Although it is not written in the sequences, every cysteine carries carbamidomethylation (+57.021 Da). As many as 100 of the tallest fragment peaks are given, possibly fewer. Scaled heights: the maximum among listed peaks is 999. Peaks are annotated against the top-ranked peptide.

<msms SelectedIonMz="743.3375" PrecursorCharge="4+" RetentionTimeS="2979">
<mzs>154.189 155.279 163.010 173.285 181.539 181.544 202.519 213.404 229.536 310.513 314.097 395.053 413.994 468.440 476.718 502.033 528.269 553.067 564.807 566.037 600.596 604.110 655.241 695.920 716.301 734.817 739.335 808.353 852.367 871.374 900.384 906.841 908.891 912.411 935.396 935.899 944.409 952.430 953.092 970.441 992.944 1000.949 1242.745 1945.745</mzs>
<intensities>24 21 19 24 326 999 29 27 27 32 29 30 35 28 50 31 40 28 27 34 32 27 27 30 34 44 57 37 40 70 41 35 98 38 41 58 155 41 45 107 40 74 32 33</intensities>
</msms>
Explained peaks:
b_9-18(2+) 476.718
y_12(2+) 734.817
y_13(2+) 808.353
b_8 871.374
y_15-17(2+) 900.384
y_15(2+) 908.891
y_16-64(2+) 912.411
y_16-18(2+) 935.396
y_16-17(2+) 935.899
y_16(2+) 944.409
b_9-18 952.430
b_9 970.441
y_17(2+) 1000.949
Sequence: NSVCHTATVIANSFM[+15.9949]HCGTTSDQFLR
How sure: 60%
Observed mass: 2969.321 Da

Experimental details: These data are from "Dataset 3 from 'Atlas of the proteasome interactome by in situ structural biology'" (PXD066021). The biological source of the sample is Homo sapiens. SDA in situ photo-crosslinking, streptavidin pulldown of RPN11-tagged proteasomes, TEV elution, digestion, peptide SEC then SCX fractionation, Orbitrap Eclipse with FAIMS and BoxCar acquisition. Experimental condition: strain: HCT116; material: cells; genotype: RPN11 biotin-TEV tagged knock-in; treatment: in situ SDA UV crosslinking. The peptides come from proteins digested with trypsin. Acquisition was done on Orbitrap Eclipse.